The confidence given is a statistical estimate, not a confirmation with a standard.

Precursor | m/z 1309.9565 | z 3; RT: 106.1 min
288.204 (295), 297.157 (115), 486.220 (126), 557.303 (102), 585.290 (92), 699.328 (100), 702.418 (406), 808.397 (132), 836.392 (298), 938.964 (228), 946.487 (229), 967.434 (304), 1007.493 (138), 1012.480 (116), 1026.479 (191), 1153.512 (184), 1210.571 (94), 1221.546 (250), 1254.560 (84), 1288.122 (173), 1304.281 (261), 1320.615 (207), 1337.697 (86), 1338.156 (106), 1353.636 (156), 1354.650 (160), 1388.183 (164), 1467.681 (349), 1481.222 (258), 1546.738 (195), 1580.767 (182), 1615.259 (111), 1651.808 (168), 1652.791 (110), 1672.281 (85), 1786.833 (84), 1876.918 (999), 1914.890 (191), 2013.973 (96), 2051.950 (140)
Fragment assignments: 1876.918: y16, 702.418: y6, 1467.681: y12, 967.434: b9, 836.392: b8, 288.204: y2, 1304.281: p-NH3^3+, 1481.222: y25^2+, 1221.546: y10, 946.487: y8, 938.964: y16^2+, 1320.615: y11, 1546.738: y26^2+, 1026.479: b18^2+, 1914.890: b17, 1153.512: b10, 1580.767: y13, 1288.122: y22^2+, 1651.808: y14, 1388.183: y24^2+, 1354.650: b12 13C, 1353.636: b12, 2051.950: b18, 1007.493: y17^2+, 808.397: a8, 486.220: b5, 297.157: internal-PQA, 1615.259: y27^2+, 699.328: b7, 2013.973: y17, 585.290: b6, 1672.281: y28^2+, 1254.560: b11, 1786.833: b16
Best match: AVEEGVNHMWTVSAFQQHPQALFVC(cam)DEDATLELR
ID confidence: 99%
Modifications: carbamidomethylation on C25; Formula: C172H259N47O55S2; Explained intensity: 92%; Bonds covered: 19 of 33; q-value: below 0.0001; Measured neutral mass: 3926.848 Da; Order not shown by the fragments: A1-G5, S13-Q16, P19-Q20, C25-D26, E27-D28, A29-E32, L33-R34

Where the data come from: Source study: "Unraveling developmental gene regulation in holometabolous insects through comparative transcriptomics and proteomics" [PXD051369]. Source species: Bombyx mori. The proteins underwent trypsin digestion. Fragmentation was carried out by HCD, with Orbitrap Exploris 480 as the instrument.